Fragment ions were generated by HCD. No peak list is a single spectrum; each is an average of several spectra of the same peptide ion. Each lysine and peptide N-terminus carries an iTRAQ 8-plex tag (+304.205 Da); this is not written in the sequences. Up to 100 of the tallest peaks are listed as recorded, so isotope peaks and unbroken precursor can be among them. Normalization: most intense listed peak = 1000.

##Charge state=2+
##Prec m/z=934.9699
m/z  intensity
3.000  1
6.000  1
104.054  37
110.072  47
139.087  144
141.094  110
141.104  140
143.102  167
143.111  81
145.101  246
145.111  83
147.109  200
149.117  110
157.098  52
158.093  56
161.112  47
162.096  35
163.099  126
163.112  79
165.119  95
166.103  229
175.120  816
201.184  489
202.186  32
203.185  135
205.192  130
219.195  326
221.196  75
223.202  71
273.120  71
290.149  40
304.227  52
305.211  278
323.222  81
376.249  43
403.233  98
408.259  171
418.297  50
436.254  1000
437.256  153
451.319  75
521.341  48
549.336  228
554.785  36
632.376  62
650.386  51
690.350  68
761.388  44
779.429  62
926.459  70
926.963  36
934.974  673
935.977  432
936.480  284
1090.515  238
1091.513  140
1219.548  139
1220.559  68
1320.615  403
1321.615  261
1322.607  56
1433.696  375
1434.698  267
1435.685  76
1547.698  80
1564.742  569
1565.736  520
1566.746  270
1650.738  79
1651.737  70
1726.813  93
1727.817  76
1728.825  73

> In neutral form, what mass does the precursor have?
First m/z − 1.00728, then × 2: 1867.925 Da.

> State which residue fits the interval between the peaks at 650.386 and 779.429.
Observed 129.043, residue mass 129.043, matched to glutamate (E).

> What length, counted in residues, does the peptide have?
A total of 15 residues.

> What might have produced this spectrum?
{"MITEGSNAASAEIDR": 0.99}

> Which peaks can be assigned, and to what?
b1 436.254, y1 175.120, prec++ 934.974, y13 1320.615, y14 1433.696, intact tag 305.211, y14 iso1 1434.698, y13 iso1 1321.615, y11 1090.515, b2 549.336, a1 408.259, b1 iso1 437.256, y11 iso1 1091.513, y12 1219.548, y3 403.233, y14 iso2 1435.685, y2-NH3 273.120, prec-NH3++ 926.459, y6 690.350, y12 iso1 1220.559, b4 779.429, b3-H2O 632.376, y1-NH3 158.093, y13 iso2 1322.607, b3 650.386, a2 521.341, y7 761.388, y2 290.149, immonium M 104.054, prec-NH3++ iso1 926.963

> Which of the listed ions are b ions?
b1, b2, b3 and b4.

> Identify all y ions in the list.
y1, y2, y3, y6, y7, y11, y12, y13 and y14.

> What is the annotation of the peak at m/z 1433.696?
That peak, m/z 1433.696, is y14: the last 14 residues (ITEGSNAASAEIDR), charge 1+.